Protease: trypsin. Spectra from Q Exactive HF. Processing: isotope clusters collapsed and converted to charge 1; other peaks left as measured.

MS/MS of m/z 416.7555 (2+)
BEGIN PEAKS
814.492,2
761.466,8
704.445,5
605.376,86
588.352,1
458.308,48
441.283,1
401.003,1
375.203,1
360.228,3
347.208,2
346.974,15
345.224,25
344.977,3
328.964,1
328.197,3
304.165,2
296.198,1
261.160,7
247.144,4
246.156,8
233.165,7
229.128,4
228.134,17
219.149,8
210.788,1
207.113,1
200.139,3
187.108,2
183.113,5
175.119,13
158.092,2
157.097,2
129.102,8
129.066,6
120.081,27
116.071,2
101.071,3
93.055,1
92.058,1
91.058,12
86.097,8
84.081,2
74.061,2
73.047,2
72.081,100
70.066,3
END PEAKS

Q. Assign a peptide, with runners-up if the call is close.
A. AGVFLVAR (prob. 99%)

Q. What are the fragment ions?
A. 72.081 imm(V) | 605.376 y5 | 458.308 y4 | 120.081 imm(F) | 345.224 y3 | 228.134 b3 | 175.119 y1 | 219.149 VF-CO internal | 761.466 y7 | 246.156 y2 | 129.102 GV-CO internal | 86.097 imm(L/I) | 233.165 FL-CO internal | 261.160 FL internal | 129.066 b2 | 704.445 y6 | 247.144 VF internal | 229.128 y2-NH3 | 101.071 a2 | 200.139 a3 | 328.197 y3-NH3 | 360.228 VFL internal | 347.208 a4 | 304.165 GVF internal | 157.097 GV internal | 158.092 y1-NH3 | 588.352 y5-NH3 | 375.203 b4 | 441.283 y4-NH3

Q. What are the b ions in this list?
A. b2, b3 and b4.

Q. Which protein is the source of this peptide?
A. NADH-quinone oxidoreductase subunit L (nuoL, A0A060HJE3), residues 292 to 299.

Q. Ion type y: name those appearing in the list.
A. y1, y2, y3, y4, y5, y6 and y7.

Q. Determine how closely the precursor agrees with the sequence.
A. The calculated m/z comes out at 416.7556, for an error of -0.3 ppm.